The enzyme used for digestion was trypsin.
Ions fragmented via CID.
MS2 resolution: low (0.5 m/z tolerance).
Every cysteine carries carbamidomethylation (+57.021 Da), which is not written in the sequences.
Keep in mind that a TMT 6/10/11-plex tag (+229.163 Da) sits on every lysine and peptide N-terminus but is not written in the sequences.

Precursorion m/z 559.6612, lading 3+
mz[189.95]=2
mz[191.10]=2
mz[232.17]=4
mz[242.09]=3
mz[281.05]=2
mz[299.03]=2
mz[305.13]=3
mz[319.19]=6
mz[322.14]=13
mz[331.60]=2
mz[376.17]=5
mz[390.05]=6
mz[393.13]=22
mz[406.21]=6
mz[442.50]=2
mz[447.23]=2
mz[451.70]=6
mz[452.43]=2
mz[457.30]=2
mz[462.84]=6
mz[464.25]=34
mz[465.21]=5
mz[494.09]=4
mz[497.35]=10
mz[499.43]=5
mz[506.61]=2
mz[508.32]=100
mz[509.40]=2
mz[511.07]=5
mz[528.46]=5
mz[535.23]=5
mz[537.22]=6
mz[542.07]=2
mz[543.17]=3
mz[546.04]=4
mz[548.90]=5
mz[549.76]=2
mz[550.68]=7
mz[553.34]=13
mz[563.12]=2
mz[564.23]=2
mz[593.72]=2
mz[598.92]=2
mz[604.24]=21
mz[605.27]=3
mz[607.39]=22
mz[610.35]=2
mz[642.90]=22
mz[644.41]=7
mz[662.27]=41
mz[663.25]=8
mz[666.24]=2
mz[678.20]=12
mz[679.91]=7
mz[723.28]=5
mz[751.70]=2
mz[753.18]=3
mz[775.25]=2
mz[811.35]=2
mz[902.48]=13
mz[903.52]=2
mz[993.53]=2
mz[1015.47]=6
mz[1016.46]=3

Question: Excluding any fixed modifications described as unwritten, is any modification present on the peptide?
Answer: No, there is none to report.

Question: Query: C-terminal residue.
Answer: R = arginine.

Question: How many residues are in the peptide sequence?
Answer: Residue count: 13.

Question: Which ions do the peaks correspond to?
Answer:
* 322.14 = y2 +FR
* 393.13 = y3 +A
* 464.25 = y4 +A
* 662.27 = y6 +VV
* 331.60 = y6++
* 537.22 = y10++
* 457.30 = b2 +NL
* 604.24 = b3 +F
* 902.48 = b6 +PSN
* 451.70 = b6++
* 1015.47 = b7 +L
* 508.32 = b7++
* 607.39 = b9++ +VV
* 642.90 = b10++ +A
* 678.20 = b11++ +A
* 465.21 = y4 iso1
* 605.27 = b3 iso1
* 663.25 = y6 iso1
* 903.52 = b6 iso1
* 1016.46 = b7 iso1

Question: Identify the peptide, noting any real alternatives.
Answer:
#1 NLFPSNLVVAAFR: very strong

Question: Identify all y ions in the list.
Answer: y2, y3, y4, y6 and y10.

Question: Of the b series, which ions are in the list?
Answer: b2, b3, b6, b7, b9, b10 and b11.